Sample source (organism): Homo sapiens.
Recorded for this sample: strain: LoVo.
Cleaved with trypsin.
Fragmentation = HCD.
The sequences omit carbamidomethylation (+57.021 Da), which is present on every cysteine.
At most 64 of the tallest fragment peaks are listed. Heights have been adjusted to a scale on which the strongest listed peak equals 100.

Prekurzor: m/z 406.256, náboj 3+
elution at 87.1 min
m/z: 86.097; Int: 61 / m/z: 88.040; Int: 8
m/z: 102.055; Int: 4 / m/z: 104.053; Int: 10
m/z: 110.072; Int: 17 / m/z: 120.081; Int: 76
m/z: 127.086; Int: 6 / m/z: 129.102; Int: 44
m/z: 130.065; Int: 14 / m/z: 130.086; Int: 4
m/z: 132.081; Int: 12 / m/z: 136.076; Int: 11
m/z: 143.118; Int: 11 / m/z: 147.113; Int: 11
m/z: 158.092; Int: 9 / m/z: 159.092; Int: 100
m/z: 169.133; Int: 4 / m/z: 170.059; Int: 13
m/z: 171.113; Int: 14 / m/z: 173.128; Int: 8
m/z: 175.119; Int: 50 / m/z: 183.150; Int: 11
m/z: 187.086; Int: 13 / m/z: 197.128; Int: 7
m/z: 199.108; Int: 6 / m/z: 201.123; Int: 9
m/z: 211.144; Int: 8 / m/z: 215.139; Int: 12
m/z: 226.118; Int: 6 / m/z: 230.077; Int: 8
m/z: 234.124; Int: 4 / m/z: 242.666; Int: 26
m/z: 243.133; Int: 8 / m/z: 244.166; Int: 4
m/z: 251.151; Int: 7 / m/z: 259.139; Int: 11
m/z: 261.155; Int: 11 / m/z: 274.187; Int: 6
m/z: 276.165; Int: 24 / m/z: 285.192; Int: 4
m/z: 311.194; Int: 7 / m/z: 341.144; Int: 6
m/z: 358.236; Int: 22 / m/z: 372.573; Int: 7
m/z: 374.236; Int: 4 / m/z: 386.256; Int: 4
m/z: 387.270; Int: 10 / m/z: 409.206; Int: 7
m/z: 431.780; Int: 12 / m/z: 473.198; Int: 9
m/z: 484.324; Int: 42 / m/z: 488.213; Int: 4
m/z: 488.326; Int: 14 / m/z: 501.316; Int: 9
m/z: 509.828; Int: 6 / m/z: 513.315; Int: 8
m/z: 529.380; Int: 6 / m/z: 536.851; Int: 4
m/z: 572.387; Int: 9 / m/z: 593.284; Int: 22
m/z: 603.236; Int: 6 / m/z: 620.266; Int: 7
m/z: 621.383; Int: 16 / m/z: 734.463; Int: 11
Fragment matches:
- 86.097: L/I immonium
- 175.119: y1
- 484.324: y4
- 242.666: y4^2+
- 358.236: y9^3+
- 110.072: H immonium
- 621.383: y5
- 488.326: y8^2+
- 431.780: y7^2+
- 734.463: y6
- 387.270: y3
- 158.092: y1-NH3
- 513.315: b9-NH3^2+
- 311.194: y5^2+
- 274.187: y2
- 536.851: y9^2+
Plausible peptides:
1. (carb)-TPLKIHPLVR 99%
Molecular formula: C56H97N17O13
Intensity explained: 34%
Bonds covered: 9 of 9
From protein: Metastasis-associated protein MTA2 (MTA2, O94776)
Residues: 505-514
Taxon: Homo sapiens
Neutral mass: 1215.746 Da